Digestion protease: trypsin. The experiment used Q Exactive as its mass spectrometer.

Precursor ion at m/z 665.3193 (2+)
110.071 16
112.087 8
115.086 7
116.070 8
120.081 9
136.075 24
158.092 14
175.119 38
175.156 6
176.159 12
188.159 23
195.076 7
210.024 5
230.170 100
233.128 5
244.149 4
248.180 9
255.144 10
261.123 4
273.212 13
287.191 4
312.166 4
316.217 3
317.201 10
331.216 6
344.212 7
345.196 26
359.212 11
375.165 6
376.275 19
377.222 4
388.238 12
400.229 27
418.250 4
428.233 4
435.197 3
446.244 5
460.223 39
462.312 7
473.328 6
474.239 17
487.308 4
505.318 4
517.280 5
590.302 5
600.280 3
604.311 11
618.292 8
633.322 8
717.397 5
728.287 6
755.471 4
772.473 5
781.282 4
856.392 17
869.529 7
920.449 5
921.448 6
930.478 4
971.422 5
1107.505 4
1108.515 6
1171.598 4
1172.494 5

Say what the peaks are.
y1 175.119, y7 856.392, y8 971.422, b1 359.212, b2 474.239, b4 618.292, y1-NH3 158.092, y3-NH3 435.197, b4-H2O 600.280, a1 331.216, a2 446.244, internal PYN 375.165, imm R-NH3 112.087, imm Y 136.075, cleaved tag 230.170

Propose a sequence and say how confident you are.
[TMT6plex]-EN[Deamidated]GSPYNYR
Match confidence: secure, 98%

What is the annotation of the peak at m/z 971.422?
m/z 971.422 = y8; the last 8 residues (NGSPYNYR), charge 1+.

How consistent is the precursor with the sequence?
m/z calculated: 665.3173. Resulting error: +3.1 ppm.